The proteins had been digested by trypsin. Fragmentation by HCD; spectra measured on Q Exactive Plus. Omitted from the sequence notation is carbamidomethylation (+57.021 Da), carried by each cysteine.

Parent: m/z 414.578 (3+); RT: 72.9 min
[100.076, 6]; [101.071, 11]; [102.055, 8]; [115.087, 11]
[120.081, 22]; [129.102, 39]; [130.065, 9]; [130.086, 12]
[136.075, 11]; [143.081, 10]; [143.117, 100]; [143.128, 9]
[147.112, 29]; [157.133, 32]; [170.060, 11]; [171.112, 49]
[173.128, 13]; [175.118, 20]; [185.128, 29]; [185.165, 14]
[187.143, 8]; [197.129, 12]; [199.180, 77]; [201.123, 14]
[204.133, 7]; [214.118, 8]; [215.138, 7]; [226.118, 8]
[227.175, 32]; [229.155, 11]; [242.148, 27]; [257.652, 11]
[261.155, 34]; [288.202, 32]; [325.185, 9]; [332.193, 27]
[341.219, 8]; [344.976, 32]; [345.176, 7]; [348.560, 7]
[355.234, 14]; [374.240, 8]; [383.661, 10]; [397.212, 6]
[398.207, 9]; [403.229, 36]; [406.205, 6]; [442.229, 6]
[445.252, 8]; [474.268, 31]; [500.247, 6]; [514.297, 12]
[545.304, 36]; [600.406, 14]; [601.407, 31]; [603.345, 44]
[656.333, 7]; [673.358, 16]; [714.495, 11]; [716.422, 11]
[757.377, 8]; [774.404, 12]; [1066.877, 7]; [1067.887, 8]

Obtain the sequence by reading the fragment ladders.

From precursor m/z 414.578 and charge 3+, the neutral mass comes to 1240.712 Da.

y fragments, read from the C-terminus, starting with one water and one proton (19.018):
y1 147.112: +128.094 = K
y2 204.133: +57.021 = G
y3 261.155: +57.022 = G
y4 332.193: +71.038 = A
y5 403.229: +71.036 = A
y6 474.268: +71.039 = A
y7 545.304: +71.036 = A
y8 673.358: +128.054 = Q
y9 774.404: +101.046 = T
From the final y ion to the whole peptide (MH+): 467.32 = a gap that this step does not resolve

b series, reading in from the N-terminus, initial value a proton (1.007):
b2 171.112: +170.105 = a gap that fits A + V, or G + L/I (order open)
b3 242.148: +71.036 = A
b4 355.234: +113.086 = L/I

Given the precursor mass, the b ion at 355.234 and the y ion at 774.404 break bonds that are 113.09 apart: L/I

Result: <170.105>ALLTQAAAAGGK, incomplete where a mass is shown. L stands for leucine or isoleucine, which have the same mass.

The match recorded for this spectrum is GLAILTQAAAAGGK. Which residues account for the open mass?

170.105 Da is GL, whose residues add up to 170.106.
The peptide's calculated mass is 1240.714 Da.

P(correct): 99%
Ions assigned:
- a2, 143.12
- b2, 171.11
- y1-H2O, 129.10
- y7, 545.30
- y5, 403.23
- y3, 261.16
- y6, 474.27
- y1, 147.11
- b3, 242.15
- y4, 332.19
- y8, 673.36
- b4, 355.23
- y9, 774.40
- y1-NH3, 130.09
- Q immonium, 101.07
- internal-AAA, 214.12
- y9-NH3, 757.38
- y8-NH3, 656.33
- y2, 204.13